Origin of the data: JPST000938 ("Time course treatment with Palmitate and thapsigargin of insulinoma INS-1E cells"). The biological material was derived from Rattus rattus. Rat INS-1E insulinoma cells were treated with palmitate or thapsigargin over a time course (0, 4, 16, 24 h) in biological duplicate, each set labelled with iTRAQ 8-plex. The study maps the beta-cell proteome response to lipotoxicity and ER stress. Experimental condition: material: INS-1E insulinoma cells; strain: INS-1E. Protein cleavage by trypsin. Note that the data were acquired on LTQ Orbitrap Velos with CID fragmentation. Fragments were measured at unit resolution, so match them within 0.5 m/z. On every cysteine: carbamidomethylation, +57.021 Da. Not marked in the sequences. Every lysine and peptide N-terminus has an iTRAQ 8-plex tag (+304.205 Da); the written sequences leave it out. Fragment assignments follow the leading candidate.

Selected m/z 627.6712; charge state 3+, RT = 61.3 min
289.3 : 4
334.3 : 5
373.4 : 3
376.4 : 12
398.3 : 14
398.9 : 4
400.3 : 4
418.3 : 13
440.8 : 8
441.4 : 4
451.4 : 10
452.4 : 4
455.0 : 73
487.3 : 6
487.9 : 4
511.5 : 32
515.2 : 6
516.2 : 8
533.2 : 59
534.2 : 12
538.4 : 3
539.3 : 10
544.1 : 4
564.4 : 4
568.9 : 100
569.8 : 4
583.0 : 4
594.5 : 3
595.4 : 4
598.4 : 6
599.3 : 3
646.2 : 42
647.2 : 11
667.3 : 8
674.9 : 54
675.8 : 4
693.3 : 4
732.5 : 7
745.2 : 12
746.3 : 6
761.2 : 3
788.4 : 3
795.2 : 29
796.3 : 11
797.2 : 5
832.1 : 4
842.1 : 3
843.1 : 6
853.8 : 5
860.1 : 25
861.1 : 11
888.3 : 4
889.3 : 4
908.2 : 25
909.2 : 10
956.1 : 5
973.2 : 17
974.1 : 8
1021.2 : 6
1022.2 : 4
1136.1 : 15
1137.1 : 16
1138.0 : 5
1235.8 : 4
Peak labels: 398.3: b4++, 418.3: y3, 455.0: b5++, 487.3: y8++, 511.5: b6++, 533.2: y4, 534.2: y4 isotope, 539.3: b2, 568.9: b7++, 646.2: y5, 647.2: y5 isotope, 667.3: b3, 674.9: b9++, 732.5: b10++, 745.2: y6, 746.3: y6 isotope, 795.2: b4, 796.3: b4 isotope, 853.8: b12++, 860.1: y7, 861.1: y7 isotope, 908.2: b5, 909.2: b5 isotope, 973.2: y8, 974.1: y8 isotope
Best match: AYQQILDVLDENR
Reliability: almost certain, 99%
Modified residues: only the fixed ones | Molecular formula: C75[13C]7H133N22[15N]O27 | Error: -1.5 ppm | Backbone bonds with an ion: 10 of 12 | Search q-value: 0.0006 | Source protein: Mitochondrial fission factor (Mff, A0A0G2K2M2) | Order not fixed by the main ion series: A1-Y2, E11-N12